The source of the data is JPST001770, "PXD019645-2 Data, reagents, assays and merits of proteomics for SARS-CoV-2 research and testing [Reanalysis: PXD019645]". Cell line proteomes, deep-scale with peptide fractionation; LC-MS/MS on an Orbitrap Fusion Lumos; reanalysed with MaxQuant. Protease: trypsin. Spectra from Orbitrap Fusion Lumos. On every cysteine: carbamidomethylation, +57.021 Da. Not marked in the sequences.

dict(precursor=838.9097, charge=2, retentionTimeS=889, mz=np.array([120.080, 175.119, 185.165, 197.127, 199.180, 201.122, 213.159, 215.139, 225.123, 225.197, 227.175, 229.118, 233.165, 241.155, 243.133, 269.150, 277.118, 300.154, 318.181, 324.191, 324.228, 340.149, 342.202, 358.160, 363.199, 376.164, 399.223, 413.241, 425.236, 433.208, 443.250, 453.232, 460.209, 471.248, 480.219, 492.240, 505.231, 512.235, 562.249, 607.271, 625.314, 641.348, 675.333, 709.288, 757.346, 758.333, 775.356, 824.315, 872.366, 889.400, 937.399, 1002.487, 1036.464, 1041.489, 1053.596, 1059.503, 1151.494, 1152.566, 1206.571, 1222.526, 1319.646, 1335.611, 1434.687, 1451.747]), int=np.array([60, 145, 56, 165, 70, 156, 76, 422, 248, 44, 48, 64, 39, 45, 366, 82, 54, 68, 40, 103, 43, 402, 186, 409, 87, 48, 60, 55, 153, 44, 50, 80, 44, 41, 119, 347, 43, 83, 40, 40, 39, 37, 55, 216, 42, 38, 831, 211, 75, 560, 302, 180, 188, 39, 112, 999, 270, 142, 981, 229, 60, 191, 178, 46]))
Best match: ELDIFGLNPADESTR
Certainty: very high, 99%
Modified residues: none
Monoisotopic mass: 1675.8053 Da
Precursor mass error: -0.3 ppm
Intensity explained: 67%
Backbone bonds with an ion: 11 of 14
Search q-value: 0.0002
Order not shown by the fragments: E1-L2, P9-A10, S13-T14
Peak annotations:
y10+: 1059.503
y11+: 1206.571
y7+: 775.356
y8+: 889.400
a2+: 215.139
b3+: 358.160
b3-H2O+: 340.149
b2+: 243.133
y4+: 492.240
b2-H2O+: 225.123
internal LDI: 342.202
y9+: 1002.487
y13+: 1434.687
internal LD-CO: 201.122
y1+: 175.119
y3+: 363.199
b4-H2O+: 453.232
y8-NH3+: 872.366
internal LD: 229.118
Imm-F: 120.080
y12+: 1319.646
b6+: 675.333
a4+: 443.250
internal DIFG: 433.208
y7-H2O+: 757.346
b4+: 471.248
y5+: 607.271
internal IFG: 318.181
y10-H2O+: 1041.489
y7-NH3+: 758.333